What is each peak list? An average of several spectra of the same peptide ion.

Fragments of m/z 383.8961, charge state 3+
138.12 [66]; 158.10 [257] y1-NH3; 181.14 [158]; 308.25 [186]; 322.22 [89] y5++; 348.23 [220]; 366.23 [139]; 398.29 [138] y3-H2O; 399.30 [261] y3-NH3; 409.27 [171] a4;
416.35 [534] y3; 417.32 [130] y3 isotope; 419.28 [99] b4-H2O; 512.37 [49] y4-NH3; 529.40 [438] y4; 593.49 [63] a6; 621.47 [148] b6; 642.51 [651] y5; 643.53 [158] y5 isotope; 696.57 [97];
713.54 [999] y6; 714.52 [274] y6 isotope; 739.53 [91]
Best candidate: AEVHALIQLR (probable)
Elemental formula: C51H88N16O14 | Calculated monoisotopic mass: 1148.6666 Da | Cleavages seen: 4 of 9 | Order taken from the database: A1-H4, Q8-R10

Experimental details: The sample was taken from Zea mays. Fragmentation technique: HCD. Low-resolution MS/MS; allow 0.5 m/z on fragment masses.